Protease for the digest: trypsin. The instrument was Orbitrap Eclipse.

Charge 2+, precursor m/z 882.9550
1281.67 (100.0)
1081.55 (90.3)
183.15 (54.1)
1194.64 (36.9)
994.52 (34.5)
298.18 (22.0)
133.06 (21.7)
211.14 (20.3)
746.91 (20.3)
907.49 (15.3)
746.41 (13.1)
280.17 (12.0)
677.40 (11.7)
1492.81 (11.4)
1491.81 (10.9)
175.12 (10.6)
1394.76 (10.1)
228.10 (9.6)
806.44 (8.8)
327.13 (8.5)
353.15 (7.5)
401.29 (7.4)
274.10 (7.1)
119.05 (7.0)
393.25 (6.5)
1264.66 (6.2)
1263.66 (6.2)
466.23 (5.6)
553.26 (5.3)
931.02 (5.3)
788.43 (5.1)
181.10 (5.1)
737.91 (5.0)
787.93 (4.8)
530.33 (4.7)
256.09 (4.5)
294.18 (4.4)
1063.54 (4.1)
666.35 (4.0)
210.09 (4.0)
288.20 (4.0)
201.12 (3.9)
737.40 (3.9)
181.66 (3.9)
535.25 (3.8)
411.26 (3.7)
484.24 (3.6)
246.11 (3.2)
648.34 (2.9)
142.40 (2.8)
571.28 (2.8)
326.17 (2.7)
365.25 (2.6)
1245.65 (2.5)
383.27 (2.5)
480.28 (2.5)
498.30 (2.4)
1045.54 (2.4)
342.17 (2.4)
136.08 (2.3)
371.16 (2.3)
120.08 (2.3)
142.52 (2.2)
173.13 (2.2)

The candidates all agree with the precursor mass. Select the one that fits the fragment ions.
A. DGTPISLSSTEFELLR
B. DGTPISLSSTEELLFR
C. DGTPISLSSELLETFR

Candidate A, DGTPISLSSTEFELLR.

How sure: very high
Assigned peaks:
* 1281.67 = y11
* 1081.55 = y9
* 183.15 = internal-PI-CO
* 1194.64 = y10
* 994.52 = y8
* 298.18 = internal-PIS
* 211.14 = internal-PI
* 746.91 = y13 2+ isotope
* 907.49 = y7
* 746.41 = y13 2+
* 280.17 = internal-PIS-H2O
* 677.40 = y5
* 1492.81 = y13 isotope
* 1491.81 = y13
* 175.12 = y1
* 1394.76 = y12
* 806.44 = y6
* 353.15 = b4-H2O
* 401.29 = y3
* 274.10 = b3
* 1264.66 = y11-H2O isotope
* 1263.66 = y11-H2O
* 466.23 = b5-H2O
* 553.26 = b6-H2O
* 788.43 = y6-H2O
* 737.91 = y13-H2O 2+ isotope
* 787.93 = y14-H2O 2+
* 530.33 = y4
* 256.09 = b3-H2O
* 1063.54 = y9-H2O
* 666.35 = b7-H2O
* 288.20 = y2
* 201.12 = internal-IS
* 737.40 = y13-H2O 2+
* 411.26 = internal-PISL
* 484.24 = b5
* 246.11 = a3
* 571.28 = b6
* 498.30 = internal-PISLS
* 371.16 = b4
* 120.08 = imm F
* 173.13 = internal-IS-CO